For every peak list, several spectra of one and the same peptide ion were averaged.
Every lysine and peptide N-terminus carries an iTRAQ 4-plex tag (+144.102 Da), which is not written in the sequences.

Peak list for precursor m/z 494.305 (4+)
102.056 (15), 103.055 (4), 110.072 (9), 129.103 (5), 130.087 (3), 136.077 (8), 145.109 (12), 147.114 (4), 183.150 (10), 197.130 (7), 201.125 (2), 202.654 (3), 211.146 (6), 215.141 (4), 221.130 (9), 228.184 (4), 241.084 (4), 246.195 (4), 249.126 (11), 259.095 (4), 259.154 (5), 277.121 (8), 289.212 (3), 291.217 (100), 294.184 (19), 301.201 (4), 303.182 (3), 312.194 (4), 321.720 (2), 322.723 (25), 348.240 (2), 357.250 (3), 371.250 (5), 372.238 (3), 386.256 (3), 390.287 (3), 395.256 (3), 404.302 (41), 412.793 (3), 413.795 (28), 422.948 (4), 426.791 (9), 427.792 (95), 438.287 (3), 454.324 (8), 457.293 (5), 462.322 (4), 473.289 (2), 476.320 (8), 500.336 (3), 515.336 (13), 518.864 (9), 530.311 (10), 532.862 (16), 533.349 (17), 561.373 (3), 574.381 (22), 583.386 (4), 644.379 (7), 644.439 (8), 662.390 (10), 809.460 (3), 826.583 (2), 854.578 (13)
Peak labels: 291.217: y1, 427.792: b5++, 404.302: y2, 322.723: b3++, 574.381: b8-H2O++, 294.184: internal-PLT-H2O, 533.349: y3, 532.862: b7++, 102.056: imm E, 854.578: b5, 515.336: y3-H2O, 145.109: cleaved tag, 249.126: internal-TF, 183.150: internal-PL-CO, 662.390: y4, 221.130: internal-TF-CO, 644.439: b3, 277.121: internal-FE, 476.320: b6++, 197.130: internal-LT-H2O, 644.379: y4-H2O, 211.146: internal-PL, 259.154: b1, 371.250: b4++, 583.386: b8++, 215.141: internal-LT, 241.084: internal-EE-H2O, 312.194: internal-PLT, 259.095: internal-EE, 809.460: y5, 372.238: b2, 202.654: y2++, 826.583: a5
Matches:
1. NIKPLPLTFEEIK | firm
Modified residues: only the fixed ones | Bonds covered: 12 of 12 | Order taken from the database: none

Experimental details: organism=Plasmodium falciparum. Peptide fragmentation: HCD.